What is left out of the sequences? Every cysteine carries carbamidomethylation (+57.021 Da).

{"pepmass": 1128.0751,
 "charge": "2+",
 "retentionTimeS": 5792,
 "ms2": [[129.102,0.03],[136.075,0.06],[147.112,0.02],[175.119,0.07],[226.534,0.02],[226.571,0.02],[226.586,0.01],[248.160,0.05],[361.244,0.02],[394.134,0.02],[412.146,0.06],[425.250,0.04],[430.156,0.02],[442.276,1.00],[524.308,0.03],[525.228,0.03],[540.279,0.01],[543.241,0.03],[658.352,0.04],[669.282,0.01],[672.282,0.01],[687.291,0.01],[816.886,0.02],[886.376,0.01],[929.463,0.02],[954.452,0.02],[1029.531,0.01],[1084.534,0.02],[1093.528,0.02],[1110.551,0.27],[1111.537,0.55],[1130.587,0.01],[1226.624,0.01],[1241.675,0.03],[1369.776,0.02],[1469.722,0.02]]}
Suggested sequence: SN[-17.0265]GSTLEDVKIVENYVYITK
Probability correct: 0.70
Precursor neutral mass: 2254.136 Da
Peak labels: 147.11 is y1, 248.16 is y2, 361.24 is y3, 524.31 is y4, 1029.53 is y8, 1241.68 is y10, 1369.78 is y11, 430.16 is b5, 543.24 is b6, 672.28 is b7, 886.38 is b9, 1226.62 is b12, 816.89 is b15++, 129.10 is y1-H2O, 412.15 is b5-H2O, 525.23 is b6-H2O, 136.08 is immonium Y

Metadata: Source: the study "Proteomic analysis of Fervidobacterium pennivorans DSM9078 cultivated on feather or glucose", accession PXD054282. Origin (species): Fervidobacterium pennivorans DSM 9078. Sample details: strain: DSM 9078; genome: CP003260. The digest was prepared with trypsin. The mass spectrometer was Orbitrap Exploris 480.